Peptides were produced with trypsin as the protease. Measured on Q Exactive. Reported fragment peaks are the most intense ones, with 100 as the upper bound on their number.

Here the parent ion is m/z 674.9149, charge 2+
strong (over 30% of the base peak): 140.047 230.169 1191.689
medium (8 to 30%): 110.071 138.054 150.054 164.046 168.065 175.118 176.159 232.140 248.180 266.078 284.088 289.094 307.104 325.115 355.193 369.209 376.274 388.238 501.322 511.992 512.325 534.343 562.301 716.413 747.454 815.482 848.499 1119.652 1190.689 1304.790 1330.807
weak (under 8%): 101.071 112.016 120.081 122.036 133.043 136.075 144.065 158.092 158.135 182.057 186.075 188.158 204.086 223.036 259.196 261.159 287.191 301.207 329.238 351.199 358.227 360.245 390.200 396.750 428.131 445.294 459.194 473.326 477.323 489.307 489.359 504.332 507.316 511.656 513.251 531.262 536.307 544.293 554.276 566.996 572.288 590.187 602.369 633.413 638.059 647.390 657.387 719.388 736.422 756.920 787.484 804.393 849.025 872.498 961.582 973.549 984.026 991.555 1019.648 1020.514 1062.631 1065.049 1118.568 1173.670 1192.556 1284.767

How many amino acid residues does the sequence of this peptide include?
Residues: 9.

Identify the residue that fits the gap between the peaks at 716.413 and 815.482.
The gap is 99.069, which matches valine (V), residue mass 99.068.

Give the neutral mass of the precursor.
The m/z less the proton mass (1.00728), all multiplied by 2, is 1347.815 Da.

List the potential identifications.
(+229.16)-GTITNVGTK(+229.16) (99%)

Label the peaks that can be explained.
whole tag (230.17), y1 (376.27), y3 (534.34), y6 (848.50), b6 (815.48), b5 (716.41), b2 (388.24), b3 (501.32), y5 (747.45), a3 (473.33), b4 (602.37), y7 (961.58), y8 (1062.63), y4 (633.41), a6 (787.48), b7 (872.50), y2 (477.32), b1 (287.19), b8 (973.55), a2 (360.25), a1 (259.20)

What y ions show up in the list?
y1, y2, y3, y4, y5, y6, y7 and y8.

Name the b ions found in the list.
b1, b2, b3, b4, b5, b6, b7 and b8.

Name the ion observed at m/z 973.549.
m/z 973.549 is labelled b8, which refers to the first 8 residues (GTITNVGT), charge 1+.